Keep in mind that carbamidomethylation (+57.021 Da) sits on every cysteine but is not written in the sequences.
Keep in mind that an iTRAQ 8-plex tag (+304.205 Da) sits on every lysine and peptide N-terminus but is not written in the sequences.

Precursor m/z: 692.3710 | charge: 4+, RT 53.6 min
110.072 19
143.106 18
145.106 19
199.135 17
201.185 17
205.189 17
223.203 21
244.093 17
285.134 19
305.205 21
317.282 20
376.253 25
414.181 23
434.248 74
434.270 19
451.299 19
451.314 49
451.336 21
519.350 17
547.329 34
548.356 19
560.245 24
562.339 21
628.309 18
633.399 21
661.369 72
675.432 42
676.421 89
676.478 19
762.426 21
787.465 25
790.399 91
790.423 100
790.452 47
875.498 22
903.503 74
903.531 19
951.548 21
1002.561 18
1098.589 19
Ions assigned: y1 451.314; y3 676.421; y5 951.548; b1 434.248; b2 547.329; b3 661.369; b4 790.423; b5 903.503; b6 1002.561; y2-NH3 562.339; y4-NH3 787.465; a2 519.350; a3 633.399; a4 762.426; a5 875.498; internal HF 285.134; imm H 110.072
Suggested sequence: ELNELVSAIEEHFFQPQK - 90%
Mods: only the fixed ones | Calculated monoisotopic mass: 2765.4850 Da | Mass error: -10.9 ppm | Matched intensity: 55% | Bond coverage: 9 of 17 | Neutral mass: 2765.455 Da | Order not fixed by the main ion series: S7-F13, F14-Q15, P16-Q17

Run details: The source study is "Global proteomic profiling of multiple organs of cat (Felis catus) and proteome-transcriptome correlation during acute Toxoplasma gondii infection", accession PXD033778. Sample from Felis catus. Recorded for this sample: time: 7 days post-infection. Enzyme: trypsin. The instrument used was TripleTOF 5600.